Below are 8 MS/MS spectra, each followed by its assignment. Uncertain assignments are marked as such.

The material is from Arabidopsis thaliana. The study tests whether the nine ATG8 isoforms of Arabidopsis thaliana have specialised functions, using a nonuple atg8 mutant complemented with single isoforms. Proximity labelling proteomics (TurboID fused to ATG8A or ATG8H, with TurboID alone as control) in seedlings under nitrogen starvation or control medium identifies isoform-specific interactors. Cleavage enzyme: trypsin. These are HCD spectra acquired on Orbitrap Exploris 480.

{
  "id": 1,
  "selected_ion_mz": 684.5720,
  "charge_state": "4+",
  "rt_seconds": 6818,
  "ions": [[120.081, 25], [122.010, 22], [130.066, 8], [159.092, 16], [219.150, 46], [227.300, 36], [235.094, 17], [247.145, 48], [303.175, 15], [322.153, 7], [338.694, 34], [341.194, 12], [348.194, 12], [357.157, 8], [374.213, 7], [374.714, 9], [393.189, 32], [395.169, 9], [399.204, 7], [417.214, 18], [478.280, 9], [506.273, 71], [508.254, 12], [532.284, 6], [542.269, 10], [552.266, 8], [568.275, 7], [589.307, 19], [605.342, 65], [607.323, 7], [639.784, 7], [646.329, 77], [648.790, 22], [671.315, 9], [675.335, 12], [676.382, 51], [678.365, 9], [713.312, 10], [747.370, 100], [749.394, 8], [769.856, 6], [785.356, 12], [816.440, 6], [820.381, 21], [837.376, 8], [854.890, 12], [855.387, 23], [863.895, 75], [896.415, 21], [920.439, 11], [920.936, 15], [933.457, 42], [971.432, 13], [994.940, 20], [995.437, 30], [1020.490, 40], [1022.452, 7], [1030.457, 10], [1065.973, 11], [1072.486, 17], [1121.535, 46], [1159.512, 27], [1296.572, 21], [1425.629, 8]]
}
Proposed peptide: (+26.02)-HSAALVAAC(+45.99)ISTIEHSTWNESNHGK
Match probability: 60%
Peak labels: y(3) 341.194, y(5) 542.269, y(6) 671.315, y(7) 785.356, y(8) 971.432, y(9) 1072.486, y(10) 1159.512, y(11) 1296.572, y(11)^2 648.790, y(12) 1425.629, y(12)^2 713.312, y(13)^2 769.856, y(14)^2 820.381, y(15)^2 863.895, y(16)^2 920.439, y(17)^2 994.940, y(18)^2 1030.457, y(19)^2 1065.973, b(3) 322.153, b(4) 393.189, b(5) 506.273, b(6) 605.342, b(6)^2 303.175, b(7) 676.382, b(7)^2 338.694, b(8)^2 374.213, b(9) 896.415, y(11)-H2O^2 639.784, y(15)-H2O^2 854.890, y(15)-NH3^2 855.387, a(5) 478.280, W immonium 159.092, y(16)^2 13C 920.936, y(17)^2 13C 995.437

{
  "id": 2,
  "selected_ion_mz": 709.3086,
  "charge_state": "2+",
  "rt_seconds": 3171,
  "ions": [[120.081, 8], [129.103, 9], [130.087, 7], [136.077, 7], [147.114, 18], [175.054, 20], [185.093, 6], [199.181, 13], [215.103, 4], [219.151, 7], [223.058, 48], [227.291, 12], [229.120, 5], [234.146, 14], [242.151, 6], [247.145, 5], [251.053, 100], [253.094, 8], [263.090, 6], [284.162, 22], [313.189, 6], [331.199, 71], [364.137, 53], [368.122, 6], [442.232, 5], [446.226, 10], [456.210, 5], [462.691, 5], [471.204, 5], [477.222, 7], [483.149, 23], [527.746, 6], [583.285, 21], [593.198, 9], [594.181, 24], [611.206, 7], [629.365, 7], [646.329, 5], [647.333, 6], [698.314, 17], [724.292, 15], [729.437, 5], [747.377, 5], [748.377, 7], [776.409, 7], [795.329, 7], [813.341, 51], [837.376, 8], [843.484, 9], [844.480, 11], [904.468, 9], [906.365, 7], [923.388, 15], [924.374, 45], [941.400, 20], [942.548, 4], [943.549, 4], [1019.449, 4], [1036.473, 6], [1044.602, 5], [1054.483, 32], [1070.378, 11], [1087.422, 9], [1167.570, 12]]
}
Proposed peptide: TC(+45.99)LLQN(+0.98)DHDPSK
Match probability: 99%
Explained intensity: 70%
Peak labels: y(1) 147.114, y(2) 234.146, y(3) 331.199, y(4) 446.226, y(5) 583.285, y(6) 698.314, y(7) 813.341, y(8) 941.400, y(8)^2 471.204, y(9) 1054.483, y(9)^2 527.746, y(10) 1167.570, b(2) 251.053, b(3) 364.137, b(4) 477.222, b(9) 1087.422, y(1)-H2O 129.103, y(1)-NH3 130.087, y(3)-H2O 313.189, y(7)-H2O 795.329, y(8)-H2O 923.388, y(8)-NH3 924.374, y(8)-NH3^2 462.691, y(9)-H2O 1036.473, a(2) 223.058, int. PS 185.093, int. LQ 242.151, int. DH 253.094, int. C(+45.99)L 263.090, int. N(+0.98)DH 368.122, int. N(+0.98)DHD 483.149

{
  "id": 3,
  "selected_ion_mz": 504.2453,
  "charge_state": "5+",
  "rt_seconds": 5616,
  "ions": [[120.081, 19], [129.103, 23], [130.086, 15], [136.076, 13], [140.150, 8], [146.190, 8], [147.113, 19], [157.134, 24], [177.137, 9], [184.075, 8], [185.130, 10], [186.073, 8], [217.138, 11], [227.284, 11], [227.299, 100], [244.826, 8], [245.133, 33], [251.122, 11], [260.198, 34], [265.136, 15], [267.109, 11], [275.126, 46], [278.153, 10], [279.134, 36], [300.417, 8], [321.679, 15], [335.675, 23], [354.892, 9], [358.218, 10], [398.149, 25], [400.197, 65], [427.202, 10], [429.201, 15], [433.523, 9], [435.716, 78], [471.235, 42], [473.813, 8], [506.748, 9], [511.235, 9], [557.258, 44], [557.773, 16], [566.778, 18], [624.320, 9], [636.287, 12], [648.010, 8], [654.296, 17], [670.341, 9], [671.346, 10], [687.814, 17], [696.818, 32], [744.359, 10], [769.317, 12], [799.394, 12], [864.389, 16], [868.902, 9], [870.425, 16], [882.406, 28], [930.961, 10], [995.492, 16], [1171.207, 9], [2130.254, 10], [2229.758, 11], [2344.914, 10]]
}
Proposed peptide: HHPGQIEAAAIMEHILDGS(-18.01)SYMK
Match probability: 45%
Not ruled out: HHPGQIEAAAIMEHILDGSS(-18.01)YMK - 45%
Peak labels, assuming the first: y(1) 147.113, y(2) 278.153, y(6) 654.296, y(7) 769.317, y(8) 882.406, y(9) 995.492, y(10)^2 566.778, y(12)^2 696.818, b(2) 275.126, b(4) 429.201, b(5) 557.258, b(5)^2 279.134, b(6) 670.341, b(6)^2 335.675, b(7) 799.394, b(7)^2 400.197, b(8) 870.425, b(8)^2 435.716, b(9)^2 471.235, b(10)^2 506.748, y(1)-H2O 129.103, y(1)-NH3 130.086, y(6)-H2O 636.287, y(8)-H2O 864.389, y(10)-H2O^2 557.773, y(12)-H2O^2 687.814, y(13)-H2O^2 744.359, b(8)-NH3^2 427.202, int. AI-CO 157.134, int. AI 185.130, int. IM-CO 217.138, int. IM 245.133, int. EH 267.109, int. MEH 398.149, int. IMEH 511.235, Y immonium 136.076

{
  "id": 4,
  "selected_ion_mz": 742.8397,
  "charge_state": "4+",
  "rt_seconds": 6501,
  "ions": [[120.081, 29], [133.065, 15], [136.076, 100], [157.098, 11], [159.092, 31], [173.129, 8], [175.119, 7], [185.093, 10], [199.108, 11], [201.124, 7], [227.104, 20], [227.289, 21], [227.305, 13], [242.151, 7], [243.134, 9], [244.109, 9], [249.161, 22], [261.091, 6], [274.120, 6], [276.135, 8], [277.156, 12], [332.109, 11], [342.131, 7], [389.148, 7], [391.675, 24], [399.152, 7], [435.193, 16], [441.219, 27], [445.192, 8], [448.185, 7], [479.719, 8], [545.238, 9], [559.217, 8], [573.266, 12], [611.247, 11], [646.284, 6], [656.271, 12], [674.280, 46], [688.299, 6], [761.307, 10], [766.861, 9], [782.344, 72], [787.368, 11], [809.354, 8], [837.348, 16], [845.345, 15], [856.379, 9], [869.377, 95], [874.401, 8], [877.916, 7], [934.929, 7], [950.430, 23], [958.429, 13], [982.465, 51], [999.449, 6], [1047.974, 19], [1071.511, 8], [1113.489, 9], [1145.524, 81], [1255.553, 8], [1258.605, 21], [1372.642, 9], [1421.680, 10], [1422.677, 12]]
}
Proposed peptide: VGWSDEISPEN(+0.98)GFQYIYLSPEDHER
Match probability: 75%
Not ruled out: VGWSDEISPENGFQ(+0.98)YIYLSPEDHER - 25%
Peak labels, assuming the first: y(1) 175.119, y(3) 441.219, y(6) 782.344, y(6)^2 391.675, y(7) 869.377, y(7)^2 435.193, y(8) 982.465, y(9) 1145.524, y(9)^2 573.266, y(10) 1258.605, y(11) 1421.680, y(15)^2 934.929, y(16)^2 999.449, y(17)^2 1047.974, b(2) 157.098, b(5) 545.238, b(6) 674.280, b(7) 787.368, b(8) 874.401, y(12)-NH3^2 766.861, b(6)-H2O 656.271, b(8)-H2O 856.379, a(6) 646.284, int. IS-CO 173.129, int. SP 185.093, int. PE-CO 199.108, int. IS 201.124, int. PE 227.104, int. EI 243.134, int. GW 244.109, int. YI-CO 249.161, int. WS 274.120, int. FQ 276.135, int. YI 277.156, int. SDE 332.109, int. PEN(+0.98) 342.131, int. WSD 389.148, int. PEN(+0.98)G 399.152, int. SDEI 445.192, int. N(+0.98)GFQ 448.185, F immonium 120.081, Y immonium 136.076, W immonium 159.092, y(11) 13C 1422.677

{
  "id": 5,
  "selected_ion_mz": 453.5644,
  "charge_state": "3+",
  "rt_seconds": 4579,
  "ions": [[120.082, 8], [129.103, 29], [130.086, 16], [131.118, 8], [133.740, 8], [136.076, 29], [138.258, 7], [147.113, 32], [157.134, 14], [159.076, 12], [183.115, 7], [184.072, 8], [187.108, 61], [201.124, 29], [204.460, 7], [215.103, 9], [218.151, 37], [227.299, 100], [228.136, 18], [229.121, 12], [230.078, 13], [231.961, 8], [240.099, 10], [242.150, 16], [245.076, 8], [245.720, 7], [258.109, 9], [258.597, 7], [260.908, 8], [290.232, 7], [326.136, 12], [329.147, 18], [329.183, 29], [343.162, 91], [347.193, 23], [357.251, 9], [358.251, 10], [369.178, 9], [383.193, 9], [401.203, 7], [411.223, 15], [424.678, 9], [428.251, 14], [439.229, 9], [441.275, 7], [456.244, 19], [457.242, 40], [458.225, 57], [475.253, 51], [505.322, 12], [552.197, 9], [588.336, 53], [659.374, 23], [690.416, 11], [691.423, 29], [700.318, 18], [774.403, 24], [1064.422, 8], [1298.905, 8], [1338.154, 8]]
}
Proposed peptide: LNDLEDALQQ(+0.98)AK
Match probability: 98%
Explained intensity: 58%
Peak labels: y(1) 147.113, y(2) 218.151, y(3) 347.193, y(4) 475.253, y(5) 588.336, y(6) 659.374, y(7) 774.403, b(2) 228.136, b(3) 343.162, b(4) 456.244, b(6) 700.318, y(1)-H2O 129.103, y(1)-NH3 130.086, y(2)-NH3 201.124, y(3)-H2O 329.183, y(4)-H2O 457.242, y(4)-NH3 458.225, b(3)-NH3 326.136, a(4) 428.251, int. DL 229.121, int. ND 230.078, int. LQ 242.150, int. ED 245.076, int. QQ(+0.98) 258.109, int. QQ(+0.98)A 329.147

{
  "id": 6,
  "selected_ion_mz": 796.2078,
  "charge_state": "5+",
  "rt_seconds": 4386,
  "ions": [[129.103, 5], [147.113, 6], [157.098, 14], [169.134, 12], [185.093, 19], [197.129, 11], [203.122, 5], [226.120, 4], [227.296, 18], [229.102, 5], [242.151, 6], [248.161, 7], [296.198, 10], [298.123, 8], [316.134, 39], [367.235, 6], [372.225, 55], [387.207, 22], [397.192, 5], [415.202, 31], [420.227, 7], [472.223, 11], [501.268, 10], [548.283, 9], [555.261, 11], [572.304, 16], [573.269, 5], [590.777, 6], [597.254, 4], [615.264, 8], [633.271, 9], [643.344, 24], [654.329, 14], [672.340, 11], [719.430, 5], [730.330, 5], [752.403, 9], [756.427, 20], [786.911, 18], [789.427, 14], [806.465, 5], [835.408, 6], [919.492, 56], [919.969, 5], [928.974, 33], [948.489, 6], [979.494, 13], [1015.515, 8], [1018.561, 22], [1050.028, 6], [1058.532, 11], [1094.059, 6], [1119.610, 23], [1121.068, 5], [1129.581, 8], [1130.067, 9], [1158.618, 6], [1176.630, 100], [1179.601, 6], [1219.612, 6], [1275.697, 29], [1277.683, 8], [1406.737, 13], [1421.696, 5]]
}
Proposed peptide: LTDESSPPPQQIQPVVAASATPEGVHTNGSATSSSLAITK via the M+3 peak
Match probability: 90%
Explained intensity: 19%
Peak labels: y(1) 147.113, y(2) 248.161, y(7) 719.430, y(8) 806.465, y(19)^2 928.974, y(20)^2 979.494, y(22)^2 1058.532, y(23)^2 1094.059, y(24)^2 1129.581, b(6) 633.271, b(7) 730.330, b(13) 1421.696, y(1)-H2O 129.103, y(8)-NH3 789.427, y(13)-NH3 1219.612, y(19)-H2O^2 919.969, y(22)-NH3^2 1050.028, y(24)-NH3^2 1121.068, b(2)-H2O 197.129, b(6)-H2O 615.264

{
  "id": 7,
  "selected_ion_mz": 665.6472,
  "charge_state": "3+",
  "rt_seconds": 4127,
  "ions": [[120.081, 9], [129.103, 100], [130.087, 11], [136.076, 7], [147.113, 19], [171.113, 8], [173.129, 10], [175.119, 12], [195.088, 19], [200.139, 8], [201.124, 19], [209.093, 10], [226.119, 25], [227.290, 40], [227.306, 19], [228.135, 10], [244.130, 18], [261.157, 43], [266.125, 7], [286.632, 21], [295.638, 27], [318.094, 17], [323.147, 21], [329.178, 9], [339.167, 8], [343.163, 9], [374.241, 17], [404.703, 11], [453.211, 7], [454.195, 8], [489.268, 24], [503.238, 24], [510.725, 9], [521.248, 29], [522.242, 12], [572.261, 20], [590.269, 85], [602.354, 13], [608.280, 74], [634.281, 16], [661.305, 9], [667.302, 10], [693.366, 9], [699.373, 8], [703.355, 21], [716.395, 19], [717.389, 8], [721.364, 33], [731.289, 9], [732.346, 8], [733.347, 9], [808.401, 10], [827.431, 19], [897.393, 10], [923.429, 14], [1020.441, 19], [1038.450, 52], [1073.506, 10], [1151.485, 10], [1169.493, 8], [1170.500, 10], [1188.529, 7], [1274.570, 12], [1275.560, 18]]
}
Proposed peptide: no confident match

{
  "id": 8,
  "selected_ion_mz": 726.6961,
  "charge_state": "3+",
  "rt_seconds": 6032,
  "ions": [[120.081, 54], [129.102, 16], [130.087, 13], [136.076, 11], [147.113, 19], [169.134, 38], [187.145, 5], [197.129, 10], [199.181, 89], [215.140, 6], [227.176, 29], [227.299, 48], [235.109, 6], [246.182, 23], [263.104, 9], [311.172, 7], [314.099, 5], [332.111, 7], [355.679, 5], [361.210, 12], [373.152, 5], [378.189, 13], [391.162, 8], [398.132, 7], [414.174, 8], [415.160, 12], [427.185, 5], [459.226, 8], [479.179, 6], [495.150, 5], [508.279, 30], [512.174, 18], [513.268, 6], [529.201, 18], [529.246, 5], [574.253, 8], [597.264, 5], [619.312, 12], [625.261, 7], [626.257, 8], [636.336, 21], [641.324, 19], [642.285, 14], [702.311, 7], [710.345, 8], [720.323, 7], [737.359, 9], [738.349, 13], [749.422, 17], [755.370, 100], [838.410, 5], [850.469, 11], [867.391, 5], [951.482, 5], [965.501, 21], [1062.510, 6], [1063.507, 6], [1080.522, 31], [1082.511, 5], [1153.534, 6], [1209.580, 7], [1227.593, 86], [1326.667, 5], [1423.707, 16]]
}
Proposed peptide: IIN(+0.98)GGGQNPVFDDTLQFDVK
Match probability: 90%
Explained intensity: 76%
Peak labels: y(1) 147.113, y(2) 246.182, y(3) 361.210, y(4) 508.279, y(5) 636.336, y(6) 749.422, y(7) 850.469, y(8) 965.501, y(9) 1080.522, y(10) 1227.593, y(11) 1326.667, y(12) 1423.707, b(2) 227.176, b(6) 513.268, b(7) 641.324, b(8) 755.370, y(1)-H2O 129.102, y(1)-NH3 130.087, y(5)-NH3 619.312, y(9)-H2O 1062.510, y(10)-H2O 1209.580, b(8)-H2O 737.359, b(8)-NH3 738.349, a(2) 199.181, int. PV-CO 169.134, int. TL-CO 187.145, int. PV 197.129, int. TL 215.140, int. FD-CO 235.109, int. FD 263.104, int. NPV 311.172, int. DDT-H2O 314.099, int. DDT 332.111, int. QFD 391.162, int. PVFD 459.226, int. FDDT 479.179, int. PVFDD 574.253, F immonium 120.081, y(9)-H2O 13C 1063.507